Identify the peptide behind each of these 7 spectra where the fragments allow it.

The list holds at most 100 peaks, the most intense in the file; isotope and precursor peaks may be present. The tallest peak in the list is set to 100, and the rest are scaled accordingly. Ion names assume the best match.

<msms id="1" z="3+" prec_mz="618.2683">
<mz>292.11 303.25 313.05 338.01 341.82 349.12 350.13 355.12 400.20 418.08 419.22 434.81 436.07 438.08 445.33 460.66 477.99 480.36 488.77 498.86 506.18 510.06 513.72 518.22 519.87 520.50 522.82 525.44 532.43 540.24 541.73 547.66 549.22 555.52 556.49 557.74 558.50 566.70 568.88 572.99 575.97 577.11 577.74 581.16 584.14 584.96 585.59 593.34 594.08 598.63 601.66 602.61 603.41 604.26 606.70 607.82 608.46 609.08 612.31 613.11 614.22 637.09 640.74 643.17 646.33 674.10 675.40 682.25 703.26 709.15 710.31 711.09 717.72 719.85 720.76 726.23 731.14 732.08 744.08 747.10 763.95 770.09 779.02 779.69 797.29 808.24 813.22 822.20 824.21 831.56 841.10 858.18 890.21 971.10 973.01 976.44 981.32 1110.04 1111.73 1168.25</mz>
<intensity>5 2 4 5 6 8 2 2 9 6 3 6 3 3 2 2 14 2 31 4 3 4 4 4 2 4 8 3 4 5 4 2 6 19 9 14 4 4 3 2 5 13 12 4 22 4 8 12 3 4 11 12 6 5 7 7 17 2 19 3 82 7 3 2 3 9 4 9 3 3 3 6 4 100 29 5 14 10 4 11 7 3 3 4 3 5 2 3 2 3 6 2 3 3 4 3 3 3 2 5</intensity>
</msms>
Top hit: no confident match
Neutral mass: 1851.783 Da

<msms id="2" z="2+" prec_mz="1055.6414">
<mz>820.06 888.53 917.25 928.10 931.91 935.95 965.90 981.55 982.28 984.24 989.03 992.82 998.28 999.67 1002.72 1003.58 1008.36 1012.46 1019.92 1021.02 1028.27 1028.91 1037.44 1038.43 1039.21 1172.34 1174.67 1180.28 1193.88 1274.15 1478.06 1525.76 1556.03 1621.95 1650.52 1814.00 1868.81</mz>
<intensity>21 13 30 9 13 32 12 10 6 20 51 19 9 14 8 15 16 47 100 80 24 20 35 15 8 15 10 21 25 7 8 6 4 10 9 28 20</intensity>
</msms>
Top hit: no reliable match
Neutral mass: 2109.268 Da

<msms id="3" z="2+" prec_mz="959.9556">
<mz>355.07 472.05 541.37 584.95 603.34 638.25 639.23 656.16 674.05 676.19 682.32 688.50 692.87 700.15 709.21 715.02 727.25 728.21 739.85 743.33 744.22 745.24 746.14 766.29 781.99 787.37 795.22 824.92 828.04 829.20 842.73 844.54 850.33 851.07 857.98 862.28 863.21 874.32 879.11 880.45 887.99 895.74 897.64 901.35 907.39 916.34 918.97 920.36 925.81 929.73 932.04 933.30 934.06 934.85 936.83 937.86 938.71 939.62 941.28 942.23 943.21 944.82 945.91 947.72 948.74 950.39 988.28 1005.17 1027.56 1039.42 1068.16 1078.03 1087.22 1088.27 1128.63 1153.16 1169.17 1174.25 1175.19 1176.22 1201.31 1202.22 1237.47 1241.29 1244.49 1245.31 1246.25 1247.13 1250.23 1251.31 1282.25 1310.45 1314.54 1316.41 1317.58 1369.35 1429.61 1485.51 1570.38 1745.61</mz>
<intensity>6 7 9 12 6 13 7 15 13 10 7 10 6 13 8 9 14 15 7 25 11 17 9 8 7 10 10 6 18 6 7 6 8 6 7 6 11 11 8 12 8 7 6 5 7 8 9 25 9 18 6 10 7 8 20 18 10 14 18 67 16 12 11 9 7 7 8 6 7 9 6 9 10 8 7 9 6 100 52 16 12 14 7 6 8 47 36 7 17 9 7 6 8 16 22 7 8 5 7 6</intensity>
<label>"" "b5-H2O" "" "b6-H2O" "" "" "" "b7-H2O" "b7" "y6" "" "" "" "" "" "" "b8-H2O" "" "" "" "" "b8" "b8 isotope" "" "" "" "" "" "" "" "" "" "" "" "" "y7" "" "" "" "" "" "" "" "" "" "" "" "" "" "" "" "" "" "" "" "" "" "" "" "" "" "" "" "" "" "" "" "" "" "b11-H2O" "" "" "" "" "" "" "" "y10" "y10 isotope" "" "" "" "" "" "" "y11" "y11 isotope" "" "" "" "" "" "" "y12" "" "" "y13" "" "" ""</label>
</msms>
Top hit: ESDTGLAAPSQWDLVSDK
How sure: 98%
Close rivals: nothing close
Molecular formula: C82H127N21O32 | Protein's organism: Ceratopteris richardii | Neutral mass: 1917.897 Da | Residues the ladder does not order: E1-G5, P9-Q11, D13-K18

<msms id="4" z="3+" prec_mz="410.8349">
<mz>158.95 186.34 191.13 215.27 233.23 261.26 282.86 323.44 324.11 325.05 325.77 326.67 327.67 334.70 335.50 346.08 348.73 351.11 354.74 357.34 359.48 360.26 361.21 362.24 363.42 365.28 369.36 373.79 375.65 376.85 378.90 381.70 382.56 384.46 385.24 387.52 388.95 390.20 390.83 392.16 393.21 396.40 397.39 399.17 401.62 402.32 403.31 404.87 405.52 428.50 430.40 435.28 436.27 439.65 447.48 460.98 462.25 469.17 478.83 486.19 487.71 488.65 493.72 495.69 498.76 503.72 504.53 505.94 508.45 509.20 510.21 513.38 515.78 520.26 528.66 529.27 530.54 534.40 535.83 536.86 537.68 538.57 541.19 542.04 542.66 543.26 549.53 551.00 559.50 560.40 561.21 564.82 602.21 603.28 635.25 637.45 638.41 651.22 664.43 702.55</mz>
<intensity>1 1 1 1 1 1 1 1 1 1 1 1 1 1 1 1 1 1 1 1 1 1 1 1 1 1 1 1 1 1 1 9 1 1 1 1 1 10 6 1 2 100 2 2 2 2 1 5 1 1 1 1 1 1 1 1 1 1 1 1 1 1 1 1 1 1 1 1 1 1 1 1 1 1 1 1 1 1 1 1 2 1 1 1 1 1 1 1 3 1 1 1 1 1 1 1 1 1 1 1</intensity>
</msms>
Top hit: no peptide assigned
Neutral mass: 1229.483 Da

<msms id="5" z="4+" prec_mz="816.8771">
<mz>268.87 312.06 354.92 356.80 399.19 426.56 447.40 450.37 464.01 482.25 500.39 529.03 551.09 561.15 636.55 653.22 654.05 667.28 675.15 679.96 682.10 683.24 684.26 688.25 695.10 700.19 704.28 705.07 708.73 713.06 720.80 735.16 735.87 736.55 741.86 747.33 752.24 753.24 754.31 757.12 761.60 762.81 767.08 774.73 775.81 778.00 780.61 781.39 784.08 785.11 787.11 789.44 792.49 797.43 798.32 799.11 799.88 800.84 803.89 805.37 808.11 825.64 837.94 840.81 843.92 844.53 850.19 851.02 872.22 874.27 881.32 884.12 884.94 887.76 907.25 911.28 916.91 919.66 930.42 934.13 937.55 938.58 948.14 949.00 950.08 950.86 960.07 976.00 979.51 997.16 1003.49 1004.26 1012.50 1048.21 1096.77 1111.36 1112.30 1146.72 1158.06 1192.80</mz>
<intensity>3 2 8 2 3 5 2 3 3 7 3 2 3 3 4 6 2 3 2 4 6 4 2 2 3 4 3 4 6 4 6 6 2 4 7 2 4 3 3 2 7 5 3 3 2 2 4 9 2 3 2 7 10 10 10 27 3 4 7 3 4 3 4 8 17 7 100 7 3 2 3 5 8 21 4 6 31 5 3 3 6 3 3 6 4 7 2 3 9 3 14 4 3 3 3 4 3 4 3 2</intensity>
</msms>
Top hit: unidentified
Neutral mass: 3263.479 Da

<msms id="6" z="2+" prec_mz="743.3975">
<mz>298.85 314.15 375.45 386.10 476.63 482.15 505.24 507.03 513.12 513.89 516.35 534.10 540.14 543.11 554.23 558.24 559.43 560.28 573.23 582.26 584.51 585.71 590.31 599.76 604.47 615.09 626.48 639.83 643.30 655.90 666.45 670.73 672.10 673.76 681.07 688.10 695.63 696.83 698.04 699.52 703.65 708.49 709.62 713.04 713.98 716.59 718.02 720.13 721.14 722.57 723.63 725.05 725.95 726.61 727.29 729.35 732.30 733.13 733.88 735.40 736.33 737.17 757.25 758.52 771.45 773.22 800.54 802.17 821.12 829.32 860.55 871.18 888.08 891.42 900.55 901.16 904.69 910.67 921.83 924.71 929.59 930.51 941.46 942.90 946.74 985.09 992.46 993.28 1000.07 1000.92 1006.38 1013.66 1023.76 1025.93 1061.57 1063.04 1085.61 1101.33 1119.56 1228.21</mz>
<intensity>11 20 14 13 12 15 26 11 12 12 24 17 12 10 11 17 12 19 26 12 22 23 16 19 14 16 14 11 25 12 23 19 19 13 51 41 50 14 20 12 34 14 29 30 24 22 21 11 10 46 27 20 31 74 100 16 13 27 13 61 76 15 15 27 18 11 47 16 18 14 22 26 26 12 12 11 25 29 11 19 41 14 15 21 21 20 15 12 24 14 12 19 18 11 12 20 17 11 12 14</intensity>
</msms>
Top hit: not identified
Neutral mass: 1484.780 Da

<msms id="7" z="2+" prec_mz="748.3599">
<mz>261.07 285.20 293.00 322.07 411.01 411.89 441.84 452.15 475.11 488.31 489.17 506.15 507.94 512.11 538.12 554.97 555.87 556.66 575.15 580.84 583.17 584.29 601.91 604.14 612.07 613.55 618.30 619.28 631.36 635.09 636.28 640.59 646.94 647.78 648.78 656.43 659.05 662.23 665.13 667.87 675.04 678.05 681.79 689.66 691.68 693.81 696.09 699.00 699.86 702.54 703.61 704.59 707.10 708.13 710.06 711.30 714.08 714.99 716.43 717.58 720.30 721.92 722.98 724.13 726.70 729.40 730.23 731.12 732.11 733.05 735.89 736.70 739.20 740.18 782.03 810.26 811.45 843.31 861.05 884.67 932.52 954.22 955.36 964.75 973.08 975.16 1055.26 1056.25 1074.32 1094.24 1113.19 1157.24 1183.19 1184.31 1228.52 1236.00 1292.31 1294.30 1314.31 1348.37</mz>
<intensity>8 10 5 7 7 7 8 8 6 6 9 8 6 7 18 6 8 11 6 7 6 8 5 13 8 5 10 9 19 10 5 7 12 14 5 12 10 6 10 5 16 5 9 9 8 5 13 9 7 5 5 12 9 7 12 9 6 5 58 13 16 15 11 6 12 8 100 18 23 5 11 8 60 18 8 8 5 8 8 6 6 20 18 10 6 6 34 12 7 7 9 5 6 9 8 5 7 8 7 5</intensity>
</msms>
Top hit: unidentified
Neutral mass: 1494.705 Da

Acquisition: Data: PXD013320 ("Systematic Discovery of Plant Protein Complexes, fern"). Species sampled: Ceratopteris richardii. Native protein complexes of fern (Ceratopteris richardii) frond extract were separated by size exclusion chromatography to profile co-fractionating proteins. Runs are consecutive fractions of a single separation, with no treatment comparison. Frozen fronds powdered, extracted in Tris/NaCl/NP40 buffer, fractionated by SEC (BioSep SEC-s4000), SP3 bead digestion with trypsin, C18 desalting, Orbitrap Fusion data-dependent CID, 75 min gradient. Digested with trypsin. Instrument: Orbitrap Fusion. Fragments were measured at unit resolution, so match them within 0.5 m/z.